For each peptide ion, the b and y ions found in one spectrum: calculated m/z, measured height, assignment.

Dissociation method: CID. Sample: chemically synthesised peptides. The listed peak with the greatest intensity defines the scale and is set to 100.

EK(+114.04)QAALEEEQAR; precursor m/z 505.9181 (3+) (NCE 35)
> Masse 175.119, Int. 13 y1+
> Masse 246.156, Int. 29 y2+
> Masse 252.132, Int. 2 y4++
> Masse 316.654, Int. 15 y5++
> Masse 321.664, Int. 6 b5++
> Masse 372.188, Int. 39 b2+
> Masse 374.215, Int. 48 y3+
> Masse 378.206, Int. 42 b6++
> Masse 381.175, Int. 34 y6++
> Masse 437.717, Int. 62 y7++
> Masse 442.727, Int. 50 b7++
> Masse 473.235, Int. 6 y8++
> Masse 571.283, Int. 23 b4+
> Masse 572.783, Int. 24 y10++
> Masse 632.300, Int. 100 y5+
> Masse 635.799, Int. 19 b10++
> Masse 642.321, Int. 37 b5+
> Masse 671.318, Int. 23 b11++
> Masse 693.852, Int. 3 y11++
> Masse 755.405, Int. 24 b6+
> Masse 761.342, Int. 55 y6+
> Masse 874.427, Int. 11 y7+
> Masse 884.447, Int. 10 b7+
> Masse 1013.490, Int. 2 b8+

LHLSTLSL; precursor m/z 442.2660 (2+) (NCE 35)
> Masse 132.102, Int. 13 y1+
> Masse 219.134, Int. 58 y2+
> Masse 251.150, Int. 4 b2+
> Masse 332.218, Int. 6 y3+
> Masse 333.203, Int. 2 b6++
> Masse 364.234, Int. 11 b3+
> Masse 376.719, Int. 24 b7++
> Masse 385.724, Int. 8 y7++
> Masse 433.266, Int. 100 y4+
> Masse 451.266, Int. 2 b4+
> Masse 520.298, Int. 4 y5+
> Masse 552.314, Int. 6 b5+
> Masse 633.382, Int. 4 y6+
> Masse 665.398, Int. 90 b6+
> Masse 752.430, Int. 75 b7+
> Masse 770.441, Int. 2 y7+

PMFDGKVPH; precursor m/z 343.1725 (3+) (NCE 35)
> Masse 156.077, Int. 11 y1+
> Masse 229.101, Int. 9 b2+
> Masse 240.650, Int. 2 y4++
> Masse 253.130, Int. 6 y2+
> Masse 269.161, Int. 100 y5++
> Masse 326.674, Int. 8 y6++
> Masse 338.660, Int. 6 b6++
> Masse 352.198, Int. 8 y3+
> Masse 376.169, Int. 2 b3+
> Masse 388.194, Int. 1 b7++
> Masse 400.208, Int. 29 y7++
> Masse 436.720, Int. 4 b8++
> Masse 465.729, Int. 30 y8++
> Masse 480.293, Int. 2 y4+
> Masse 491.196, Int. 38 b4+
> Masse 537.314, Int. 3 y5+
> Masse 548.217, Int. 1 b5+
> Masse 652.341, Int. 4 y6+

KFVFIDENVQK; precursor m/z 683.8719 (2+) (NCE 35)
> Masse 275.171, Int. 7 y2+
> Masse 276.171, Int. 12 b2+
> Masse 374.240, Int. 3 y3+
> Masse 375.239, Int. 18 b3+
> Masse 423.222, Int. 2 y7++
> Masse 488.283, Int. 20 y4+
> Masse 496.756, Int. 2 y8++
> Masse 522.307, Int. 21 b4+
> Masse 546.790, Int. 2 b9++
> Masse 610.819, Int. 2 b10++
> Masse 617.325, Int. 63 y5+
> Masse 619.824, Int. 5 y10++
> Masse 635.392, Int. 41 b5+
> Masse 732.352, Int. 69 y6+
> Masse 750.419, Int. 45 b6+
> Masse 845.436, Int. 54 y7+
> Masse 879.461, Int. 13 b7+
> Masse 992.505, Int. 100 y8+
> Masse 993.504, Int. 52 b8+
> Masse 1091.573, Int. 77 y9+
> Masse 1092.572, Int. 69 b9+
> Masse 1220.631, Int. 23 b10+
> Masse 1238.642, Int. 77 y10+

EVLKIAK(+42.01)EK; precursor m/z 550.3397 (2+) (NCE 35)
> Masse 229.118, Int. 17 b2+
> Masse 276.155, Int. 5 y2+
> Masse 342.202, Int. 5 b3+
> Masse 379.742, Int. 15 y6++
> Masse 436.284, Int. 50 y7++
> Masse 446.261, Int. 17 y3+
> Masse 470.297, Int. 6 b4+
> Masse 485.818, Int. 26 y8++
> Masse 517.298, Int. 78 y4+
> Masse 583.381, Int. 13 b5+
> Masse 630.382, Int. 100 y5+
> Masse 654.419, Int. 6 b6+
> Masse 758.477, Int. 52 y6+
> Masse 824.524, Int. 6 b7+
> Masse 871.561, Int. 37 y7+
> Masse 953.567, Int. 15 b8+
> Masse 970.630, Int. 3 y8+

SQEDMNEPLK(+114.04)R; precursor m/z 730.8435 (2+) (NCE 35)
> Masse 216.098, Int. 4 b2+
> Masse 345.140, Int. 6 b3+
> Masse 417.257, Int. 10 y2+
> Masse 460.167, Int. 7 b4+
> Masse 501.263, Int. 2 y7++
> Masse 530.341, Int. 3 y3+
> Masse 558.777, Int. 1 y8++
> Masse 591.208, Int. 7 b5+
> Masse 623.298, Int. 20 y9++
> Masse 627.394, Int. 100 y4+
> Masse 687.328, Int. 5 y10++
> Masse 705.251, Int. 9 b6+
> Masse 756.436, Int. 25 y5+
> Masse 834.293, Int. 26 b7+
> Masse 870.479, Int. 31 y6+
> Masse 1001.520, Int. 15 y7+
> Masse 1044.430, Int. 3 b9+
> Masse 1116.547, Int. 18 y8+
> Masse 1245.589, Int. 14 y9+
> Masse 1286.568, Int. 13 b10+

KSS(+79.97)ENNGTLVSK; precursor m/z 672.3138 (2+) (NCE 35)
> Masse 216.134, Int. 29 b2+
> Masse 234.145, Int. 53 y2+
> Masse 333.213, Int. 26 y3+
> Masse 383.133, Int. 4 b3+
> Masse 446.297, Int. 21 y4+
> Masse 449.669, Int. 2 b8++
> Masse 481.251, Int. 2 y9++
> Masse 506.211, Int. 1 b9++
> Masse 512.175, Int. 5 b4+
> Masse 547.345, Int. 12 y5+
> Masse 555.745, Int. 2 b10++
> Masse 564.750, Int. 3 y10++
> Masse 599.261, Int. 22 b11++
> Masse 604.366, Int. 25 y6+
> Masse 608.266, Int. 100 y11++
> Masse 626.218, Int. 13 b5+
> Masse 718.409, Int. 21 y7+
> Masse 740.261, Int. 9 b6+
> Masse 797.283, Int. 7 b7+
> Masse 832.452, Int. 29 y8+
> Masse 898.330, Int. 9 b8+
> Masse 961.495, Int. 53 y9+
> Masse 1011.414, Int. 23 b9+
> Masse 1110.483, Int. 51 b10+
> Masse 1128.493, Int. 23 y10+
> Masse 1197.515, Int. 9 b11+
> Masse 1215.525, Int. 19 y11+

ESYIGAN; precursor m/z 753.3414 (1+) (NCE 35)
> Masse 261.119, Int. 4 y3+
> Masse 374.203, Int. 33 y4+
> Masse 380.145, Int. 27 b3+
> Masse 493.229, Int. 57 b4+
> Masse 537.267, Int. 28 y5+
> Masse 550.251, Int. 18 b5+
> Masse 621.288, Int. 100 b6+
> Masse 624.299, Int. 4 y6+

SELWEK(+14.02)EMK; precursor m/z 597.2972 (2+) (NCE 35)
> Masse 217.082, Int. 16 b2+
> Masse 278.153, Int. 39 y2+
> Masse 330.166, Int. 8 b3+
> Masse 407.196, Int. 2 y3+
> Masse 432.718, Int. 7 y6++
> Masse 458.724, Int. 3 b7++
> Masse 489.260, Int. 75 y7++
> Masse 516.245, Int. 5 b4+
> Masse 524.244, Int. 3 b8++
> Masse 549.307, Int. 28 y4+
> Masse 553.781, Int. 8 y8++
> Masse 645.288, Int. 8 b5+
> Masse 678.349, Int. 25 y5+
> Masse 787.398, Int. 2 b6+
> Masse 864.428, Int. 46 y6+
> Masse 916.441, Int. 100 b7+
> Masse 977.512, Int. 21 y7+
> Masse 1047.482, Int. 27 b8+

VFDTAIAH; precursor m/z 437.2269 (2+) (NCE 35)
> Masse 156.077, Int. 2 y1+
> Masse 227.114, Int. 3 y2+
> Masse 247.144, Int. 35 b2+
> Masse 340.198, Int. 8 y3+
> Masse 362.171, Int. 11 b3+
> Masse 387.693, Int. 22 y7++
> Masse 411.235, Int. 8 y4+
> Masse 463.219, Int. 5 b4+
> Masse 512.283, Int. 12 y5+
> Masse 534.256, Int. 4 b5+
> Masse 627.310, Int. 100 y6+
> Masse 647.340, Int. 2 b6+
> Masse 774.378, Int. 10 y7+

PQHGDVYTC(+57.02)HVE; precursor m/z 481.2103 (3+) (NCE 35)
> Masse 148.060, Int. 10 y1+
> Masse 182.092, Int. 2 b3++
> Masse 210.603, Int. 3 b4++
> Masse 226.119, Int. 5 b2+
> Masse 247.129, Int. 6 y2+
> Masse 268.117, Int. 36 b5++
> Masse 317.651, Int. 28 b6++
> Masse 323.137, Int. 13 y5++
> Masse 363.178, Int. 7 b3+
> Masse 384.188, Int. 9 y3+
> Masse 399.182, Int. 31 b7++
> Masse 404.668, Int. 42 y6++
> Masse 420.199, Int. 6 b4+
> Masse 449.706, Int. 100 b8++
> Masse 454.203, Int. 9 y7++
> Masse 529.722, Int. 3 b9++
> Masse 535.226, Int. 25 b5+
> Masse 540.227, Int. 4 y9++
> Masse 544.218, Int. 25 y4+
> Masse 598.251, Int. 29 b10++
> Masse 608.756, Int. 8 y10++
> Masse 634.294, Int. 51 b6+
> Masse 645.266, Int. 72 y5+
> Masse 647.785, Int. 68 b11++
> Masse 672.786, Int. 7 y11++
> Masse 797.358, Int. 10 b7+
> Masse 808.329, Int. 23 y6+
> Masse 907.398, Int. 3 y7+